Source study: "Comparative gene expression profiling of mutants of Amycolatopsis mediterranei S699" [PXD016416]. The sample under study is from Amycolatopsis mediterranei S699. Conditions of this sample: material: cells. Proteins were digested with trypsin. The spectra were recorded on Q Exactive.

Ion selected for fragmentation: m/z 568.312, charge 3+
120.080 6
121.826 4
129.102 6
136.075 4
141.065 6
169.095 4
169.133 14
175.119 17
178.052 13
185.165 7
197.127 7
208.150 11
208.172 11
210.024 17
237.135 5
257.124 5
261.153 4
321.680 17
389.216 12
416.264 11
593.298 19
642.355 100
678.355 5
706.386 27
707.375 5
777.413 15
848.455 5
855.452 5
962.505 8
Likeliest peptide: HVNELIAANVPEGLAR (confidence 99%)
Modified residues: none; Elemental formula: C74H123N23O23; Theoretical neutral mass: 1701.9162 Da; Explained intensity: 72%; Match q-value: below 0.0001; Protein match: Glutamate dehydrogenase (RAM_35035, A0A9R0UC81); Protein positions: 1507-1522; Species: Amycolatopsis mediterranei; Order not fixed by the main ion series: H1-V2, N3-L5, P11-E12, G13-A15
Annotation:
120.080 6 ?
121.826 4 ?
129.102 6 ?
136.075 4 ?
141.065 6 ?
169.095 4 ?
169.133 14 int. VP-CO
175.119 17 y1
178.052 13 ?
185.165 7 ?
197.127 7 int. VP
208.150 11 ?
208.172 11 ?
210.024 17 ?
237.135 5 b2
257.124 5 int. AAN
261.153 4 ?
321.680 17 y6^2
389.216 12 b7^2
416.264 11 y4
593.298 19 b5
642.355 100 y6
678.355 5 ?
706.386 27 b6
707.375 5 ?
777.413 15 b7
848.455 5 b8
855.452 5 y8
962.505 8 b9